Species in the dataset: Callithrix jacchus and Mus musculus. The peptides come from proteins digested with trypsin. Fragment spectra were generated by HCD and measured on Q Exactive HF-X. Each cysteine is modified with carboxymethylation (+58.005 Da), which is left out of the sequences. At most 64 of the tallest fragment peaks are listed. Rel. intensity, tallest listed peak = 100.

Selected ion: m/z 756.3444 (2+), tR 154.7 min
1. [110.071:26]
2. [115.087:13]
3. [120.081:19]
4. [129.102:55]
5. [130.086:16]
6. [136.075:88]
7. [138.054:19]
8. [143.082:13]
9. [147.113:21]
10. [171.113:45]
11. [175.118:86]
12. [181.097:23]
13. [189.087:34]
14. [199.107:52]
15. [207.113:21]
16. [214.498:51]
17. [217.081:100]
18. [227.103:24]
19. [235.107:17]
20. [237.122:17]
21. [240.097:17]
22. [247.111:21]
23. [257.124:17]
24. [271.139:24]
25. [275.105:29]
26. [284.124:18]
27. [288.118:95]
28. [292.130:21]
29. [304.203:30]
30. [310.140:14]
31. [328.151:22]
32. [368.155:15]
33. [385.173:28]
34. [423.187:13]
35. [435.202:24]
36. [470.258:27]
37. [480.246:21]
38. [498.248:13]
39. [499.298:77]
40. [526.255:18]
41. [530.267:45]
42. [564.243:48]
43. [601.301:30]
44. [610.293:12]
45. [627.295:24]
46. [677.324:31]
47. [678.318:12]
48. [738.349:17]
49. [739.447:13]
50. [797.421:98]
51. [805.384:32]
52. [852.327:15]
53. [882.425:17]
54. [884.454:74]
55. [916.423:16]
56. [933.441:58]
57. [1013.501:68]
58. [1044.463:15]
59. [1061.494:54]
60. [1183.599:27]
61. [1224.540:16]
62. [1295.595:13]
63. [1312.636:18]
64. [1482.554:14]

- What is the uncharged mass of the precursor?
  Result 1510.674 Da; calc: (m/z − 1.00728) × 2.

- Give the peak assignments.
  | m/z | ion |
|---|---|
| 175.118 | y1+ +R |
| 435.202 | y3+ +ME |
| 564.243 | y4+ +E |
| 677.324 | y5+ +I |
| 805.384 | y6+ +Q |
| 933.441 | y7+ +Q |
| 1061.494 | y8+ +Q |
| 1295.595 | y10+ +AY |
| 217.081 | b2+ +SE |
| 288.118 | b3+ +A |
| 916.423 | y7-NH3+ |
| 189.087 | a2+ |
| 136.075 | imm(Y) |

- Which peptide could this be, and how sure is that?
  SEAYQQQIEMER - 0.99